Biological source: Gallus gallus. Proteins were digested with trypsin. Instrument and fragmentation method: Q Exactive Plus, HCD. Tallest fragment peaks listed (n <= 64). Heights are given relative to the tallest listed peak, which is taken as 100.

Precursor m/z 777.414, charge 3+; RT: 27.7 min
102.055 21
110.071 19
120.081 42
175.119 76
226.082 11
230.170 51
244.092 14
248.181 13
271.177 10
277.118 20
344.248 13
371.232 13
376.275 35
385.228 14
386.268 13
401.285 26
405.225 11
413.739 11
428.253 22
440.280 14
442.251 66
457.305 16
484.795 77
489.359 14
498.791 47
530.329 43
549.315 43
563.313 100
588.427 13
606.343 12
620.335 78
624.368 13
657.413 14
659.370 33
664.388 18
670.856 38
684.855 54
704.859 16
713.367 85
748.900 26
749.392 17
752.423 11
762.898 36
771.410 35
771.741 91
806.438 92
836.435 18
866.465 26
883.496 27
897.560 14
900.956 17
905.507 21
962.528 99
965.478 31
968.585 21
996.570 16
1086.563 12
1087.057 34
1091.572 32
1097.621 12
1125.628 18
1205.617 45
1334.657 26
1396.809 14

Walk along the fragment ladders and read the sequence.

At charge 3+, a precursor m/z of 777.414 gives a neutral mass of 2329.220 Da.

Reading from the C-terminal end, the y series starts at water plus a proton (19.018):
y1 175.119: +156.101 = R
y3 401.285: +226.166 = a gap consistent with L/I + L/I
y4 530.329: +129.044 = E
y5 659.370: +129.041 = E
y6 806.438: +147.068 = F
y7 905.507: +99.069 = V
y8 962.528: +57.021 = G
y9 1091.572: +129.044 = E
y10 1205.617: +114.045 = N
y11 1334.657: +129.040 = E
Delta (MH+ - last y): 995.57 = a gap, not read here

b series read N-terminus first; origin at a proton (1.007):
b1 386.268: +385.261 = R with the terminal +229.16
b2 457.305: +71.037 = A
b 883.496: +426.191 = a gap, not read here
b 996.570: +113.074 = L/I
b 1125.628: +129.058 = E

Reading, N- to C-terminus: (tmt)-RA<gap 426.191>LENEGVFEE<gap 226.166>R (unresolved stretches are given as masses). Any L could be I.

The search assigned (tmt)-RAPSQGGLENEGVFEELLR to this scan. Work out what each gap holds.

PSQGG weighs 426.186, for the gap of 426.191.
LL weighs 226.168, for the gap of 226.166.
Peptide mass: 2329.223 Da (calculated).

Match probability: 99%
Peak labels: 102.055 (imm. E), 120.081 (imm. F), 175.119 (y1), 226.082 (int(EN-H2O)), 230.170 (cleaved tag), 244.092 (int(EN)), 271.177 (y2-NH3), 277.118 (int(FE)), 385.228 (b5²⁺), 386.268 (b1), 401.285 (y3), 405.225 (b6-NH3²⁺), 413.739 (b6²⁺), 440.280 (b2-NH3), 442.251 (b7²⁺), 457.305 (b2), 498.791 (b8²⁺), 530.329 (y4), 563.313 (b9²⁺), 620.335 (b10²⁺), 624.368 (b4-NH3), 659.370 (y5), 684.855 (b11²⁺), 704.859 (b12-NH3²⁺), 713.367 (b12²⁺), 752.423 (b5-NH3), 762.898 (b13²⁺), 771.410 (precursor-H2O³⁺), 771.741 (precursor-NH3³⁺), 806.438 (y6), 836.435 (b14²⁺), 866.465 (b7-NH3), 883.496 (b7), 900.956 (b15²⁺), 905.507 (y7), 962.528 (y8), 965.478 (b16²⁺), 968.585 (a8), 996.570 (b8), 1091.572 (y9), 1097.621 (a9), 1125.628 (b9), 1205.617 (y10), 1334.657 (y11)